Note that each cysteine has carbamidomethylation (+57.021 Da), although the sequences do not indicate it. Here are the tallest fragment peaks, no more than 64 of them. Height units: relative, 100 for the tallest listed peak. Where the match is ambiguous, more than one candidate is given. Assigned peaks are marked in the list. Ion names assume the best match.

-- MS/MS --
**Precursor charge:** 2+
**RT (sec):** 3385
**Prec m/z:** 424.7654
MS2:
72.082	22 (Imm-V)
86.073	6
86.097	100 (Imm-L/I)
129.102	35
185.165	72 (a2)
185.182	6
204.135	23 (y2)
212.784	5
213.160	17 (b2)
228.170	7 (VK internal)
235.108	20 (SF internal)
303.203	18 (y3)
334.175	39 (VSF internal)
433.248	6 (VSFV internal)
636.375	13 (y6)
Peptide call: IVSFVVKG - 0.90
Formula: C41H69N9O10
Share of listed intensity explained: 87%
Bonds covered: 3 of 7
Protein: Leucine--tRNA ligase (leuS, A0A4Y4B777)
Protein positions: 856-863
Neutral mass: 847.516 Da
Order not fixed by the main ion series: I1-V2, S3-V5, K7-G8

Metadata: Origin (species): Microbacterium sp. The sample: strain: Viu2A. Cleaved with trypsin. Instrument | Q Exactive HF.